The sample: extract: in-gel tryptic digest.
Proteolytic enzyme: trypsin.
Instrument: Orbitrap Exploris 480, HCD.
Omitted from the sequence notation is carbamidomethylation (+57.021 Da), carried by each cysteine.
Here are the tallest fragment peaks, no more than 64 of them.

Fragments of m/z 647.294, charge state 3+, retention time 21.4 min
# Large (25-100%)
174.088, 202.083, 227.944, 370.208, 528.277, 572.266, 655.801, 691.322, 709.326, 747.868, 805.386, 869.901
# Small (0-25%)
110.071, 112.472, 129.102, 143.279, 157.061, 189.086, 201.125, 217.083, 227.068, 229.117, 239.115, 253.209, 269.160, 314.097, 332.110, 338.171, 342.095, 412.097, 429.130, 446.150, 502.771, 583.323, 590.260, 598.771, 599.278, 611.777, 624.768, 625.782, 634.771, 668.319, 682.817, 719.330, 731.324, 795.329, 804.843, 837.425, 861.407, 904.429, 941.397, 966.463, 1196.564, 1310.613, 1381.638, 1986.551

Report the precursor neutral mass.
1938.860 Da, the result of (m/z minus 1.00728) times 3.

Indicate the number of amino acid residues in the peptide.
Residue count: 17.

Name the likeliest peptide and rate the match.
NSEDLANTEEKHSDTHL [confident, 99%]

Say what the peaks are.
110.071 -> immonium H | 174.088 -> a2 | 189.086 -> int. SE-CO | 201.125 -> int. DL-CO | 202.083 -> b2 | 217.083 -> int. SE | 229.117 -> int. DL | 239.115 -> int. TH | 269.160 -> y2 | 314.097 -> b3-NH3 | 332.110 -> int. SED | 370.208 -> y3 | 429.130 -> b4-NH3 | 446.150 -> b4 | 572.266 -> y5 | 590.260 -> y10-NH3^2+ | 598.771 -> y10^2+ | 655.801 -> y11^2+ | 682.817 -> y12-NH3^2+ | 691.322 -> y12^2+ | 709.326 -> y6 | 747.868 -> y13^2+ | 805.386 -> y14^2+ | 837.425 -> y7 | 869.901 -> y15^2+ | 966.463 -> y8 | 1196.564 -> y10 | 1310.613 -> y11 | 1381.638 -> y12

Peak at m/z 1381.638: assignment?
The peak at m/z 1381.638 is assigned to y12, which represents the last 12 residues (ANTEEKHSDTHL), charge 1+.